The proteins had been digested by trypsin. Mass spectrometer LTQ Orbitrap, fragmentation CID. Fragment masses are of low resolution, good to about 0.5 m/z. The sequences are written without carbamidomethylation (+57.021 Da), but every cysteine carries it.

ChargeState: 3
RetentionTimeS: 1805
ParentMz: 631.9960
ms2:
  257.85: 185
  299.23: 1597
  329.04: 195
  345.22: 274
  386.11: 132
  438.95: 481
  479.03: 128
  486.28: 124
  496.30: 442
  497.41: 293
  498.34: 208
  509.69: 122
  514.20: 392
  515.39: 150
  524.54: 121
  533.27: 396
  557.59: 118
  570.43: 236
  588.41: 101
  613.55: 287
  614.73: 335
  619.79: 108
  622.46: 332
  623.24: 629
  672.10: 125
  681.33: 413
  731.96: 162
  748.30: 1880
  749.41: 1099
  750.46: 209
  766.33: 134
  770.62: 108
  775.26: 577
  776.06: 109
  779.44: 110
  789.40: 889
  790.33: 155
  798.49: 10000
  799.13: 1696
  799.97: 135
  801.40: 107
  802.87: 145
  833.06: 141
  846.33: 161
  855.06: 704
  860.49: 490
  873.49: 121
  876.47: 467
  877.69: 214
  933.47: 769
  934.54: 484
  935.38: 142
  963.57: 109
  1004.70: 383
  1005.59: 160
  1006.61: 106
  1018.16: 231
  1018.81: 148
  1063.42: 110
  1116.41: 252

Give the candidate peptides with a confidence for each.
NAIPYDKESPFVTSGIR
Confidence: 99%

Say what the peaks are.
299.23 (b3), 345.22 (y3), 438.95 (y8^2), 533.27 (y5), 570.43 (y15^3), 681.33 (b12^2), 775.26 (b14^2), 789.40 (y14-18^2), 798.49 (y14^2), 855.06 (y15^2), 860.49 (b16^2), 876.47 (y8)